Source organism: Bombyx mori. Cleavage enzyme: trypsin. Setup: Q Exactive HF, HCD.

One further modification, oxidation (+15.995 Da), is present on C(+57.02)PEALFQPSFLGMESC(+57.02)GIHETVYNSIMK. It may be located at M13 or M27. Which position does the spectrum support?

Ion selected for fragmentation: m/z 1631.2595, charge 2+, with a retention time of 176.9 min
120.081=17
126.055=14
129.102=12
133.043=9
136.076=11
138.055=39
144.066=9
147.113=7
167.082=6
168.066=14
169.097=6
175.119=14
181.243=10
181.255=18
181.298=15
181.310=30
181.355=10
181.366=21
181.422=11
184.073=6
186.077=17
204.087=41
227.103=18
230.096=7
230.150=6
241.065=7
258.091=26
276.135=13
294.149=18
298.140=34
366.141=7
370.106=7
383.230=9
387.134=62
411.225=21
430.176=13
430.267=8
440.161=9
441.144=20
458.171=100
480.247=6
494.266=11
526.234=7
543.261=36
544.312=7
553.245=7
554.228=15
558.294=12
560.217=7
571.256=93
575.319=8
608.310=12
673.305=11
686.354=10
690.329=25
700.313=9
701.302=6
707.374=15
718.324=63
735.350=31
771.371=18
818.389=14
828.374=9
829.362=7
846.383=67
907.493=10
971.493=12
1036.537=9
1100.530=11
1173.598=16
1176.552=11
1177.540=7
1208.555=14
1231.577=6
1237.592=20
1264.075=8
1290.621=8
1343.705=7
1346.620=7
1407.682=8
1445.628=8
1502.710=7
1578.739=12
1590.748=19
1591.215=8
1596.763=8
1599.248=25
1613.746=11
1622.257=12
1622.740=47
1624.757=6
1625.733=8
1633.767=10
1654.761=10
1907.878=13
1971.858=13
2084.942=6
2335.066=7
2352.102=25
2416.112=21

y2 at 294.149, y6 at 771.371 and y10 at 1237.592: consistent with M27, not with M13. C(+57.02)PEALFQPSFLGMESC(+57.02)GIHETVYNSIM(+15.99)K, with M27 as the site.

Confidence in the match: 99%
Labelled peaks: 458.171 [b4]; 571.256 [b5]; 846.383 [b7]; 718.324 [b6]; 387.134 [b3]; 1622.740 [precursor-NH3 2+]; 543.261 [a5]; 298.140 [internal PEA]; 258.091 [b2]; 690.329 [a6]; 2352.102 [y21-CH4SO]; 1599.248 [precursor-CH4SO 2+]; 2416.112 [y21]; 411.225 [internal PEAL]; 1237.592 [y10]; 294.149 [y2]; 771.371 [y6]; 227.103 [internal PE]; 120.081 [immonium F]; 1173.598 [y10-CH4SO]; 707.374 [y6-CH4SO]; 1208.555 [y21 2+]; 818.389 [a7]; 430.176 [a4]; 1907.878 [y17-CH4SO]; 1971.858 [y17]; 276.135 [internal FQ]; 129.102 [y1-H2O]; 608.310 [y5]; 971.493 [y8]; 558.294 [internal PEALF]; 494.266 [y4]; 136.076 [immonium Y]; 1176.552 [y21-CH4SO 2+]; 1100.530 [y9]; 686.354 [internal PEALFQ]; 1654.761 [y14]; 907.493 [y8-CH4SO]; 1036.537 [y9-CH4SO]; 133.043 [a1]; 440.161 [b4-H2O]; 828.374 [b7-H2O]; 700.313 [b6-H2O]; 1264.075 [y22-NH3 2+]; 1290.621 [b11]; 430.267 [y4-CH4SO]; 1502.710 [y26 2+]; 553.245 [b5-H2O]; 544.312 [y5-CH4SO]; 1177.540 [b10]; 1343.705 [y12-CH4SO]; 829.362 [b7-NH3]; 230.096 [a2]; 147.113 [y1]; 230.150 [y2-CH4SO]; 2084.942 [y18]